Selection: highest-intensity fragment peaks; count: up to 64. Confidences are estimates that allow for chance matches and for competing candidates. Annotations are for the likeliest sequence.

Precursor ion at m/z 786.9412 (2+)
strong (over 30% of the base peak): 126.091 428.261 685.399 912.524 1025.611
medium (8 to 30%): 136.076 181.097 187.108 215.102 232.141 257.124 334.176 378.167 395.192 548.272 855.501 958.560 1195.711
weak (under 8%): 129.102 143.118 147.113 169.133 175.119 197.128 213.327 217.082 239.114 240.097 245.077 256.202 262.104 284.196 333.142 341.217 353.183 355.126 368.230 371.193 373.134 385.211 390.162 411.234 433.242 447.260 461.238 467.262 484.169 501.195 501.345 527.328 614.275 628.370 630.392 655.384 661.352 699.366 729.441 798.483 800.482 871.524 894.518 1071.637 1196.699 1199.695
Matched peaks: 126.09 (immonium K(ac)-NH3), 136.08 (immonium Y), 143.12 (immonium K(ac)), 169.13 (internal-VP-CO), 175.12 (y_1), 187.11 (a_2), 197.13 (internal-VP), 215.10 (b_2), 232.14 (y_2), 256.20 (internal-K[+42.0106]I-CO), 284.20 (internal-K[+42.0106]I), 334.18 (internal-YK[+42.0106]), 341.22 (internal-K[+42.0106]IG), 378.17 (b_3), 411.23 (y_4-NH3), 428.26 (y_4), 433.24 (internal-VYK[+42.0106]), 447.26 (internal-YK[+42.0106]I), 527.33 (y_5), 548.27 (b_4), 628.37 (y_6), 661.35 (b_5), 685.40 (y_7), 798.48 (y_8), 855.50 (y_9), 894.52 (y_10-H2O), 912.52 (y_10), 1025.61 (y_11), 1195.71 (y_12)
Top hit: DVYK[+42.0106]IGGIGTVPVGR
Chance of being right: 99%
Modified residues: acetylation on K4
Precursor mass error: +0.4 ppm
Intensity explained: 73%
Bond coverage: 12 of 14
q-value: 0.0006

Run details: Sample organism: Homo sapiens. The sample: strain: SGBS; material: differentiating adipocytes (cells); treatment: adipogenic differentiation; extract: acetyl-lysine immunoaffinity enriched peptides. The sample was digested using trypsin. Recorded on Q Exactive HF.